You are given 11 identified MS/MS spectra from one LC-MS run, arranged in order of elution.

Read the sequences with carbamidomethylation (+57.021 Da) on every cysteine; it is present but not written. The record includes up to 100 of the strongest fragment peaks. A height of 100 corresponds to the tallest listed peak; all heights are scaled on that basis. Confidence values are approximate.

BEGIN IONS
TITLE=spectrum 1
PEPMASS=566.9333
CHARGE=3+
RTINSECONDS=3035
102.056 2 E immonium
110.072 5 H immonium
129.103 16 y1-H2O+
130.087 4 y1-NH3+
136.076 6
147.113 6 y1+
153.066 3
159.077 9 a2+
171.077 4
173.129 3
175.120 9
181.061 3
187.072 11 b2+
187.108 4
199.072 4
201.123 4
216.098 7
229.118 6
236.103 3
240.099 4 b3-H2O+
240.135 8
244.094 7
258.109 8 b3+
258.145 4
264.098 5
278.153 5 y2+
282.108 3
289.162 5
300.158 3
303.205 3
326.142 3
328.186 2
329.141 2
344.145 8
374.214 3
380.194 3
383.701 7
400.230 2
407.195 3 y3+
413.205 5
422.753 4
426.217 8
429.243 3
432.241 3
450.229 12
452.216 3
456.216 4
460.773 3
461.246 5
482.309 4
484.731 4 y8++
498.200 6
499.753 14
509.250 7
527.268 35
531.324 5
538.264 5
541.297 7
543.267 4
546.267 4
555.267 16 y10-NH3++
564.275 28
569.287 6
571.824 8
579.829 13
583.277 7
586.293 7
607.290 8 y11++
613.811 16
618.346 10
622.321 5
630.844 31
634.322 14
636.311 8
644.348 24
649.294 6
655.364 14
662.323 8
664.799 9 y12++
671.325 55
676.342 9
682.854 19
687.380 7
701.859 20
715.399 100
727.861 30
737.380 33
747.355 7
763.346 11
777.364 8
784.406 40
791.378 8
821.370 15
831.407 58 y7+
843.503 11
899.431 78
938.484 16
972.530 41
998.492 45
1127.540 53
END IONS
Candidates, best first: {"DAALDSASHPNNVEMK": 0.90}
Calculated monoisotopic mass: 1697.7679 Da
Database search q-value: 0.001

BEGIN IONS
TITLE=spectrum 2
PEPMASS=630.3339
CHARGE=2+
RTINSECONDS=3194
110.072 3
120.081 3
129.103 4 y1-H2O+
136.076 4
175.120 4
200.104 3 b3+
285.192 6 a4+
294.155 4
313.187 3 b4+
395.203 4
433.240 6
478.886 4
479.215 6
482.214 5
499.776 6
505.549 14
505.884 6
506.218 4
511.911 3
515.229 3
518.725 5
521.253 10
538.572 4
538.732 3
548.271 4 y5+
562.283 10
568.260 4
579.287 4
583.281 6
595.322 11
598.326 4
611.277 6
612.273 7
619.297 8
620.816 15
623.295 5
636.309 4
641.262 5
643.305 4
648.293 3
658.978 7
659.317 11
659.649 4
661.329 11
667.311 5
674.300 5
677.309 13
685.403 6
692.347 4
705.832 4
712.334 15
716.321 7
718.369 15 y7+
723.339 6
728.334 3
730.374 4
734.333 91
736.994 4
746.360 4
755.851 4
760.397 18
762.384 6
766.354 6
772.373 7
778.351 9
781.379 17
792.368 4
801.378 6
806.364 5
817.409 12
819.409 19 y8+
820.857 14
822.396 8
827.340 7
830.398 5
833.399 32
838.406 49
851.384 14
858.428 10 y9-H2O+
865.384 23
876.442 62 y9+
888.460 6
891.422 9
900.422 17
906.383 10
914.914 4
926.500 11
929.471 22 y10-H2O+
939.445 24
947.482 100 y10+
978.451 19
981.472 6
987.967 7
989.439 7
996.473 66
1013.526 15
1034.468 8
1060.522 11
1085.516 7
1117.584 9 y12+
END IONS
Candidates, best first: {"AAGIAGTGLNASEK": 0.99}
Calculated monoisotopic mass: 1258.6517 Da
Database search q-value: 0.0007
Probably mixed in: FNGTGGESIYGR [z=2] - y1+ 175.120, y3+ 395.203, y5+ 595.322, y7+ 781.379, y8+ 838.406, y10+ 996.473

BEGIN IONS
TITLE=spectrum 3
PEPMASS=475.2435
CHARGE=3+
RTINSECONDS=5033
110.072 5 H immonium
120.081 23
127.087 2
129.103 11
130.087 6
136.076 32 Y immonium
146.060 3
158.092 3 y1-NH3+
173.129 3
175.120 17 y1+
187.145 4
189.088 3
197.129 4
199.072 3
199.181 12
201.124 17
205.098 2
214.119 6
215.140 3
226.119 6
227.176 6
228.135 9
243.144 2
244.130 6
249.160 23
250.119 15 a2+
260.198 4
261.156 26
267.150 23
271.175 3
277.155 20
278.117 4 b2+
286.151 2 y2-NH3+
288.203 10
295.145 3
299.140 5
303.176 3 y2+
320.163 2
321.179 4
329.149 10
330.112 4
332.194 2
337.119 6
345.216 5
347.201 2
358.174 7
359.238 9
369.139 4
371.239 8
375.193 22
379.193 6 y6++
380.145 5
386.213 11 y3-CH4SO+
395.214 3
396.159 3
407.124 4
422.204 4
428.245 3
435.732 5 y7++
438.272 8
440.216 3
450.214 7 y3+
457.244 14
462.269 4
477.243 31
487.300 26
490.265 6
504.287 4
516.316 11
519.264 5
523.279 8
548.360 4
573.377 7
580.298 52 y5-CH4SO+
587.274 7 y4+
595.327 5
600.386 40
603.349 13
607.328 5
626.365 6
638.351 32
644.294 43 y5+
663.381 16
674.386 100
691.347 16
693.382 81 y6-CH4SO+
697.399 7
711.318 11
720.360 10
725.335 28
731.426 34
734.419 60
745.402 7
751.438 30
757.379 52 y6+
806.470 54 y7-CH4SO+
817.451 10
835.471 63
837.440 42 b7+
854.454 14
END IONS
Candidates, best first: {"NYYLILGHM(ox)QR": 0.99}
Calculated monoisotopic mass: 1422.7078 Da
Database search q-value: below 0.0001
Probably mixed in: ITAFIVER [z=2] - b2+ 215.140, y4+ 516.316, y5+ 663.381, y6+ 734.419, y7+ 835.471

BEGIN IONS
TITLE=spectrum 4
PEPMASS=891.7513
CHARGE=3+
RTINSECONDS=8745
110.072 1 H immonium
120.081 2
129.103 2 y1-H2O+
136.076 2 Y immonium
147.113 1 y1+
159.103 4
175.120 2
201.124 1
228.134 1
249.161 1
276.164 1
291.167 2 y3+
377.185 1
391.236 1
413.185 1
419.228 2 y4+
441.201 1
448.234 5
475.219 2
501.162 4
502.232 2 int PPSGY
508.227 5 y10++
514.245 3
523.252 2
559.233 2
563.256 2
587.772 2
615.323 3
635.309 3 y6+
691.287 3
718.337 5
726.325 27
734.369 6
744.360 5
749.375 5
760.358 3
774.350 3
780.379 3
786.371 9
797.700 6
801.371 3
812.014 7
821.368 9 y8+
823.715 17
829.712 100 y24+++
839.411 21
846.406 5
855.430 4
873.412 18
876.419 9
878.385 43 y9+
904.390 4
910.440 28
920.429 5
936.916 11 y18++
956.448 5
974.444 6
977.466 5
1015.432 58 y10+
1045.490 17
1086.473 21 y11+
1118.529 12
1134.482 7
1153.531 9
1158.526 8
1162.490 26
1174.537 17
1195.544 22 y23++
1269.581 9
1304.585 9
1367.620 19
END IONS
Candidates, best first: {"SVPPSGYLEETAEQVAHGGESEQSGK": 0.90}
Calculated monoisotopic mass: 2672.2202 Da
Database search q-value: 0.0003

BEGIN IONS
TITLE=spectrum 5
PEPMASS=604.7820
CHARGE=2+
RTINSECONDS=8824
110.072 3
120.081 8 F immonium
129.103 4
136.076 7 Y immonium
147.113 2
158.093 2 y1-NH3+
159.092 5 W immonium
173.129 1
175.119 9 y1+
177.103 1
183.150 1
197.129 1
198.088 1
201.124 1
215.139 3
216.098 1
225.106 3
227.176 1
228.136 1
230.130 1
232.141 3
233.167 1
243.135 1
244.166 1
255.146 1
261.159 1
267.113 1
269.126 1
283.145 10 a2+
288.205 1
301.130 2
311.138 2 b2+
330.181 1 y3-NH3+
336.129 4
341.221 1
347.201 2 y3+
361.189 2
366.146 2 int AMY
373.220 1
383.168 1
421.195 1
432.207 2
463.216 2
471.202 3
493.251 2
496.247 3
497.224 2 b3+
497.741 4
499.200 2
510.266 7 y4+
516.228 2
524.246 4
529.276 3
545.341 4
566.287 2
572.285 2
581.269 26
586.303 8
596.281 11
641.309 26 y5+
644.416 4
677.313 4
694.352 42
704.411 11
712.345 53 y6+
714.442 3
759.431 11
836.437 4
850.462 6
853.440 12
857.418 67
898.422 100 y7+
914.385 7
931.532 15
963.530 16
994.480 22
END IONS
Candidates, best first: {"FYWAMYATR": 0.99}
Calculated monoisotopic mass: 1207.5485 Da
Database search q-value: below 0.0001

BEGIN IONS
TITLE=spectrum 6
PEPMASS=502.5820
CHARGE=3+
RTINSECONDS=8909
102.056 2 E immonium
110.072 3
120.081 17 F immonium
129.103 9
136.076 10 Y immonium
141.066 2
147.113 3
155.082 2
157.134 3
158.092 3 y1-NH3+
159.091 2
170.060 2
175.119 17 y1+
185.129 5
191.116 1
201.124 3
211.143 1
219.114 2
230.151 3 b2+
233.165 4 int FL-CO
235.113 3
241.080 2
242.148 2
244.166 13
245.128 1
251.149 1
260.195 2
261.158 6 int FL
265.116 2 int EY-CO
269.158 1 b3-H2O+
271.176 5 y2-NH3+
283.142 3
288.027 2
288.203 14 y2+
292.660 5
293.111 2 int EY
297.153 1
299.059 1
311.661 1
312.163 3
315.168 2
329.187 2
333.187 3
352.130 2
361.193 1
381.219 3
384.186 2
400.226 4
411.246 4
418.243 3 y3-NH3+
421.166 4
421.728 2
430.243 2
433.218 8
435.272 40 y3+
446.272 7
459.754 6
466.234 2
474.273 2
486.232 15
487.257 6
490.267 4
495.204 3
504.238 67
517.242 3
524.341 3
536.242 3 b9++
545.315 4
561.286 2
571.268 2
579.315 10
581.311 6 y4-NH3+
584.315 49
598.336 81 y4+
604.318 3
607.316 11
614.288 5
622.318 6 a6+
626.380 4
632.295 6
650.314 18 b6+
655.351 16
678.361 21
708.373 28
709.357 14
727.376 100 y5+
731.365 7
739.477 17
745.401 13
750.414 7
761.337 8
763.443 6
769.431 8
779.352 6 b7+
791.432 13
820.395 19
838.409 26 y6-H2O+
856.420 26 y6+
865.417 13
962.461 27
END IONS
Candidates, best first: {"TKGTDFEEYFLR": 0.99}
Calculated monoisotopic mass: 1504.7198 Da
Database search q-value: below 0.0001

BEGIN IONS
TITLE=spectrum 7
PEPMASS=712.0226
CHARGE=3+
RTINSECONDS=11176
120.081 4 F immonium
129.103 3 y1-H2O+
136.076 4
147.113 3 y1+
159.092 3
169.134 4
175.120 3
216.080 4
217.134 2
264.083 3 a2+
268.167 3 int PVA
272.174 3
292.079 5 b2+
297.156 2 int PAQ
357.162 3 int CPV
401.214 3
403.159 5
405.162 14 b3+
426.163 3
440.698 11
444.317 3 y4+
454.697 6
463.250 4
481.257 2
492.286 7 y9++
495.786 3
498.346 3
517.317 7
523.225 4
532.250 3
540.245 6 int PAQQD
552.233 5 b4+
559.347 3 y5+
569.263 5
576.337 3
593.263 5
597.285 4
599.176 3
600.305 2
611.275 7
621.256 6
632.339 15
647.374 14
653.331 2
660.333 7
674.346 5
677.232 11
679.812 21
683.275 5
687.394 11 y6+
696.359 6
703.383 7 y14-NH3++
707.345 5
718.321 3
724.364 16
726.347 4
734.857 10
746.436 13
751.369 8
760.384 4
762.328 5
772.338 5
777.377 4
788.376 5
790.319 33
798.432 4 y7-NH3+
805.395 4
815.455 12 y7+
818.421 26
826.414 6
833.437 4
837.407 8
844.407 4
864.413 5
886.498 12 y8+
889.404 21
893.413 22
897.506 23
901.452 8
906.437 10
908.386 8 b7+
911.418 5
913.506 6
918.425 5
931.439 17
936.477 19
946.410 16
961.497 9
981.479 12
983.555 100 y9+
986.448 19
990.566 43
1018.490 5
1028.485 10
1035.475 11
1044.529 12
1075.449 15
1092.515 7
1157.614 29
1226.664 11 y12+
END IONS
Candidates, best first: {"CMIFCPVAATPAQQDALLK": 0.99}
Calculated monoisotopic mass: 2133.0421 Da
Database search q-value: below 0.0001
Probably mixed in: THYCDLVGEAPFVALTSQK [z=3] - y4+ 463.250, y5+ 576.337, y6+ 647.374, b5+ 677.232, b6+ 790.319, b8+ 946.410, y9+ 990.566, b9+ 1075.449

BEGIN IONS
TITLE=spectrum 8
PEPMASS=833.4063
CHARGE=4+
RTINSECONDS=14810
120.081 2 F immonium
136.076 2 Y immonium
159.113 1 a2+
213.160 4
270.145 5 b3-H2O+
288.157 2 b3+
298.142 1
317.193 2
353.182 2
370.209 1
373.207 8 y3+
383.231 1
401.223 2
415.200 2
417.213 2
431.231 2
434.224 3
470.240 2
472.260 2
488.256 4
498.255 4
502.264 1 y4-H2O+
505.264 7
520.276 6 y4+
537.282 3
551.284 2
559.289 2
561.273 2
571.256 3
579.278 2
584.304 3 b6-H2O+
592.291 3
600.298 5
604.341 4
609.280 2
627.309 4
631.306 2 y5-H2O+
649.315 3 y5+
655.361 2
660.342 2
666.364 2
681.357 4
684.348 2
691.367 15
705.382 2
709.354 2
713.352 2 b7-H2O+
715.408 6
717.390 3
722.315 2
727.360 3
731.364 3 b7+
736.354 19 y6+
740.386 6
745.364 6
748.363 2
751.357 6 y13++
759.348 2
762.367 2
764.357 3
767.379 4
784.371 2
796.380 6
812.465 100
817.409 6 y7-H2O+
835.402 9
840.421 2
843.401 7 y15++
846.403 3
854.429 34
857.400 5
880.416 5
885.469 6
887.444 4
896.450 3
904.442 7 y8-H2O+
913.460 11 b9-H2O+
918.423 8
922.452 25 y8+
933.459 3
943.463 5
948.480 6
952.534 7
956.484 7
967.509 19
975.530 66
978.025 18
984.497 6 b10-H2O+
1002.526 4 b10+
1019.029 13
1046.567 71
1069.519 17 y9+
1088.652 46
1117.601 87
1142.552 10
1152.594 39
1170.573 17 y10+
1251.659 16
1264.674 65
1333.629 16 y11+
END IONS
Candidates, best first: {"SVTSQVETVAAQVSEEPSPAYTFSVSEFPEK": 0.90}
Calculated monoisotopic mass: 3329.5827 Da
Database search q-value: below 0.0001
Probably mixed in: LSSLFAAYPGILDAAR [z=2] - y3+ 317.193, y7+ 715.408, y8+ 812.465, y9+ 975.530, y10+ 1046.567, y11+ 1117.601, y12+ 1264.674

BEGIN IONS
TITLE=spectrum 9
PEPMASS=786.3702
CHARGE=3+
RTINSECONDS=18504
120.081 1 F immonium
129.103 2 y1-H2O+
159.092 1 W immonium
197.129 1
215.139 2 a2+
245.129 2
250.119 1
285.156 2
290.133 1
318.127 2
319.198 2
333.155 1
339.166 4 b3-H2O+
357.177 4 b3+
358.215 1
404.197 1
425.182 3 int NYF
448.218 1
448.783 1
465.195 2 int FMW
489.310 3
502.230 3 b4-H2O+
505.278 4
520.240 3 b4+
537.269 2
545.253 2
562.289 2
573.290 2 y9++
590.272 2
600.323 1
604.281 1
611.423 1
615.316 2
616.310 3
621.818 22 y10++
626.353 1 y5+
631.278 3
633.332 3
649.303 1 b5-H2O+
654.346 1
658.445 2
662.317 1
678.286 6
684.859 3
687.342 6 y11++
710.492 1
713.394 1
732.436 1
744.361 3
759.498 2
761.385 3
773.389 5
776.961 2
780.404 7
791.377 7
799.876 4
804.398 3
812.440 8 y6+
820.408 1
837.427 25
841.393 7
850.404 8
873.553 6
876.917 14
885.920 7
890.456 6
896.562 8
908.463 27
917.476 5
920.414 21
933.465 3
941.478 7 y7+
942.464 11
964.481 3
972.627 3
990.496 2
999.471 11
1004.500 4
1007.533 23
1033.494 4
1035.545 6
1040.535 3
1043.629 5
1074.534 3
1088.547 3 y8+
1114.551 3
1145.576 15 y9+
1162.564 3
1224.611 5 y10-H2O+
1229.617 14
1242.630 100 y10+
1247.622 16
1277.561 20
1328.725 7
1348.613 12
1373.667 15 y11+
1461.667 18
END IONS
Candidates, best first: {"ELNYFMWMPGFEWRPEPK": 0.99}
Calculated monoisotopic mass: 2356.0809 Da
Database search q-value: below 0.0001

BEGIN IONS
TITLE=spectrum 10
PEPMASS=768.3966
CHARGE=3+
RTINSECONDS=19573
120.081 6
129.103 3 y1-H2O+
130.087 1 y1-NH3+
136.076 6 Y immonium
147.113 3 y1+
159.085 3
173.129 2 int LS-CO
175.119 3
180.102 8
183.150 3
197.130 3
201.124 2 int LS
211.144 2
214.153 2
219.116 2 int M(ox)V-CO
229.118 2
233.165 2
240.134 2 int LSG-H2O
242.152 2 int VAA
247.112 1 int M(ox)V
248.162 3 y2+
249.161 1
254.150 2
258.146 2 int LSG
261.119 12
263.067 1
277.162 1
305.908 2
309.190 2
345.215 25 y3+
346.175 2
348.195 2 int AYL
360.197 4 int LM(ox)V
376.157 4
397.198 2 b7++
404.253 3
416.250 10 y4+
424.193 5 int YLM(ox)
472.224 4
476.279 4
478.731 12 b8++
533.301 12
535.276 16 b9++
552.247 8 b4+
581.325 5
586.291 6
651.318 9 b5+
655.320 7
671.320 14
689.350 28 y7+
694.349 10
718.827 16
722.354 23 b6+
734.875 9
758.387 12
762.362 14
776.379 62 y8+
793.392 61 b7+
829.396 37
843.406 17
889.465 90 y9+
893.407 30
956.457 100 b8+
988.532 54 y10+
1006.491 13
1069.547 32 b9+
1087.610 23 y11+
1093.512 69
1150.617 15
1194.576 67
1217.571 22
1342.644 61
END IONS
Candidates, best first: {"(ac)-AM(ox)KYVAAYLM(ox)VVLSGTDAPTK": 0.99}
Calculated monoisotopic mass: 2302.1589 Da
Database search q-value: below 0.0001

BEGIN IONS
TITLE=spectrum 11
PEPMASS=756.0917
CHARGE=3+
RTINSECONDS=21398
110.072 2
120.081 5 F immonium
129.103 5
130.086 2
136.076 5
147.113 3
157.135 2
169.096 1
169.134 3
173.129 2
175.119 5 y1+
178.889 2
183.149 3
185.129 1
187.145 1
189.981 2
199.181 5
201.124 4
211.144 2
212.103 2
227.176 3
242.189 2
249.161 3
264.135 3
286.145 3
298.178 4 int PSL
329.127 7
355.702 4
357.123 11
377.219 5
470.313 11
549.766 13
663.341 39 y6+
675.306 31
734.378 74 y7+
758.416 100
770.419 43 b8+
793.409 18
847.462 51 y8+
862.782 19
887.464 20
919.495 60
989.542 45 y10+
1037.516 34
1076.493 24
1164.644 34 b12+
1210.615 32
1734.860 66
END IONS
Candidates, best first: {"QVGAFGPLPPSLLAALASSVSQR": 0.90}
Calculated monoisotopic mass: 2265.2481 Da
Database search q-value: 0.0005

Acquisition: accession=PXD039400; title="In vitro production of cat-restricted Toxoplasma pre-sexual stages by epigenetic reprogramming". Species listed for the study: Homo sapiens and Toxoplasma gondii RH. Sample details: strain: RH AP2XII-1 mAID / AP2XI-2 mAID; material: infected human foreskin fibroblast cells; genotype: AP2XII-1 and AP2XI-2 conditional double knockdown (auxin-inducible degron); treatment: indole-3-acetic acid (AP2 depletion); time: 48 h; medium: DMEM with 10% fetal bovine serum. Proteolysis was carried out with trypsin. Mass spectrometer: Q Exactive HF.